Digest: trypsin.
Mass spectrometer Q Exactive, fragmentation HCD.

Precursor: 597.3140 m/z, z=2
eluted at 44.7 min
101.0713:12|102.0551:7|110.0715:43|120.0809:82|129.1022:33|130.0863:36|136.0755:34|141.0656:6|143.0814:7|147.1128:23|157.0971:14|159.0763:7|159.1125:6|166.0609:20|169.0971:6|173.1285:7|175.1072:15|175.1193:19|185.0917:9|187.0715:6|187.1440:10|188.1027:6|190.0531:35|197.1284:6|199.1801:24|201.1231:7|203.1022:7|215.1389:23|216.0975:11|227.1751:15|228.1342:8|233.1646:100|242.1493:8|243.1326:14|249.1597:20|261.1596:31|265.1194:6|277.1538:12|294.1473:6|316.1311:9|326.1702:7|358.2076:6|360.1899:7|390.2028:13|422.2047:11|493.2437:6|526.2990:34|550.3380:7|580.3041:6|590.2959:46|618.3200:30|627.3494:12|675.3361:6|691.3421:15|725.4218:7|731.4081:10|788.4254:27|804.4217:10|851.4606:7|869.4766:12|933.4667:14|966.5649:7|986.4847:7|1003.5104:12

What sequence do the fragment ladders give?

With m/z 597.3140 and charge 2+, the precursor has a neutral mass of 1192.613 Da.

y series (read from the C-terminus; start 19.018, water plus a proton):
y1 147.1128: +128.0950 = K
y3 422.2047: +275.0919 = possibly M(+15.99) + Q
y4 493.2437: +71.0390 = A
y5 590.2959: +97.0522 = P
y6 691.3421: +101.0462 = T
y7 804.4217: +113.0796 = L/I
y8 933.4667: +129.0450 = E
From the final y ion to the full peptide (MH+): 260.15 = possibly F + L/I

b ions, from the N-terminus, starting at a proton (1.007):
b2 261.1596: +260.1523 = possibly F + L/I
b3 390.2028: +129.0432 = E

Putting the steps together: <gap 260.1523>ELTPA<gap 275.0919>K. This is not a full sequence. I and L are not distinguished.

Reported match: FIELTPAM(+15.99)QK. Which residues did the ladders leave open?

- FI: calculated 260.152, observed 260.1523
- M(+15.99)Q: calculated 275.094, observed 275.0919
Its calculated mass is 1192.616 Da, and the precursor gives 1192.613.

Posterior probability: 98%
Annotated peaks: [(101.0713, "immonium Q"), (102.0551, "immonium E"), (120.0809, "immonium F"), (129.1022, "y1-18"), (130.0863, "y1-17"), (147.1128, "y1"), (233.1646, "a2"), (261.1596, "b2"), (316.1311, "int. PAM(+15.99)"), (358.2076, "y3-64"), (390.2028, "b3"), (422.2047, "y3"), (493.2437, "y4"), (526.2990, "y5-64"), (590.2959, "y5"), (627.3494, "y6-64"), (691.3421, "y6"), (804.4217, "y7"), (869.4766, "y8-64"), (933.4667, "y8")]